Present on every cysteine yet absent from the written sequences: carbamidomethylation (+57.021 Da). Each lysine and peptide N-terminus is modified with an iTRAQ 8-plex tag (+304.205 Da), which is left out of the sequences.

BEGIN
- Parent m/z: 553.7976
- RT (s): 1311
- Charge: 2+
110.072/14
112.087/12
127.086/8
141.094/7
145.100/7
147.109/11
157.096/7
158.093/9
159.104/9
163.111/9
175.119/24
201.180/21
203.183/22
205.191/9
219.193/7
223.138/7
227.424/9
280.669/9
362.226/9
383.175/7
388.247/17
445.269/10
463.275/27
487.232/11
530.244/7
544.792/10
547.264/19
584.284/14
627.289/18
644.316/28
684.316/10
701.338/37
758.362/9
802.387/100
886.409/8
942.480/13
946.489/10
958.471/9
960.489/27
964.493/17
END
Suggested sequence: TGPPMGSR
P(correct): 98%
Molecular formula: C39[13C]7H79N14[15N]O14S | Calculated mass: 1105.5857 Da | Backbone bonds with an ion: 4 of 7 | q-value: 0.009 | Measured neutral mass: 1105.581 Da | Order not shown by the fragments: P4-S7
Ions assigned: Imm-R-NH3 = 112.09, y1-NH3 = 158.09, y1 = 175.12, GPPM internal = 383.18, b2-H2O = 445.27, b2 = 463.28, p-H2O++ = 544.79, y5 = 547.26, y6-NH3 = 627.29, y6 = 644.32, y7-NH3 = 684.32, y7 = 701.34

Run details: Source species: Capra hircus. The sample: strain: Anhui white goat; material: ovary; itraq mix: prepubertal and pubertal ovaries. Protease: trypsin. Analysis was carried out on Q Exactive HF.